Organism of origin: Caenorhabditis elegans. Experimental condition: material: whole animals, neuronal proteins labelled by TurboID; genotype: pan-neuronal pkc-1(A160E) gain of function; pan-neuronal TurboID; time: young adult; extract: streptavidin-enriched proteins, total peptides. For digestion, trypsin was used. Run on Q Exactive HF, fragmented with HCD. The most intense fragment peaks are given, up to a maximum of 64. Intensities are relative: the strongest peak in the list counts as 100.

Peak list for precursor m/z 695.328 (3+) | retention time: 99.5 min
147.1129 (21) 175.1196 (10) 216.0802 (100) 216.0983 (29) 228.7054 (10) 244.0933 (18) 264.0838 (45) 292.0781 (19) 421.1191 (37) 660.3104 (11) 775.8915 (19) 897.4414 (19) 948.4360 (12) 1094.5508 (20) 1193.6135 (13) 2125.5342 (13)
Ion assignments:
y1	147.11
a2	264.08
b2	292.08
b3	421.12
y13++	775.89
y9	1094.55
y10	1193.61
Rank 1: C[Carbamidomethyl]MELIDEVAEDKDNFKK, probability 90%
Calculated monoisotopic mass: 2082.9602 Da | Bonds covered: 6 of 16 | Protein: Heat shock protein 90 (hsp-90, Q18688) | Location: 391-407 | Observed mass: 2082.962 Da